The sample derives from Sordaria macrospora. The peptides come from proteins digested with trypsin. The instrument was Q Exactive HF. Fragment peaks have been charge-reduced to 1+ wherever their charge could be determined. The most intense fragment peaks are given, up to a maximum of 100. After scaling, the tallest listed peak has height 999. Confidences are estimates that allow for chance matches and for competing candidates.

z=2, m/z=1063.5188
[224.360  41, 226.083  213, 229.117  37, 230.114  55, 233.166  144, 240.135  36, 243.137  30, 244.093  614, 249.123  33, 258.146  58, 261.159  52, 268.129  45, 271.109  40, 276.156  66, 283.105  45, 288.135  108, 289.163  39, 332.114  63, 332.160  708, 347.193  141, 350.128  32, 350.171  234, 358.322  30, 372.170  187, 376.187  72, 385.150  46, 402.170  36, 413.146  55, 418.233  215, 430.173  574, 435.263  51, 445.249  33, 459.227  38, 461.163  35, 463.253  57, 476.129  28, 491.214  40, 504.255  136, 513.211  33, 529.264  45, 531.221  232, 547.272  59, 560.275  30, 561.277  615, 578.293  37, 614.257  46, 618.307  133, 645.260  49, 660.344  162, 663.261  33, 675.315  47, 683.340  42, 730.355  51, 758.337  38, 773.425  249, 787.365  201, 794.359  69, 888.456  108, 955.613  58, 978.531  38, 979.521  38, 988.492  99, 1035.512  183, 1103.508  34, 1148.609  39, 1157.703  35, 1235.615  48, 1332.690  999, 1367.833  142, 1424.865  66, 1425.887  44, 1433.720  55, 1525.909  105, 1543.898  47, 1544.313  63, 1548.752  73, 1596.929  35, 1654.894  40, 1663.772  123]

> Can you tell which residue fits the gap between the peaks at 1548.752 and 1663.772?
The distance between the peaks is 115.020, which fits the residue mass of aspartate (D), 115.027.

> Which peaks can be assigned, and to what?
[(289.163, "y2"), (504.255, "y4"), (561.277, "y5"), (660.344, "y6"), (773.425, "y7"), (888.456, "y8"), (1035.512, "y9"), (1148.609, "y10"), (1235.615, "y11"), (1332.690, "y12"), (1433.720, "y13"), (1548.752, "y14"), (1663.772, "y15"), (350.171, "b3"), (463.253, "b4"), (578.293, "b5"), (794.359, "b7"), (332.160, "b3-H2O"), (445.249, "b4-H2O"), (560.275, "b5-H2O"), (435.263, "a4"), (229.117, "int. ID"), (233.166, "int. FI-CO"), (249.123, "int. TF"), (261.159, "int. FI"), (376.187, "int. FID"), (491.214, "int. FIDD")]

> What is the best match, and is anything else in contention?
TTFIDDTPSLFDLVGSQNR
Confidence in the match: very high

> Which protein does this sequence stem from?
Pyruvate carboxylase (SMACR_05967, A0A8S8ZUM7), residues 442 to 460.

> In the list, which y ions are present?
y2, y4, y5, y6, y7, y8, y9, y10, y11, y12, y13, y14 and y15.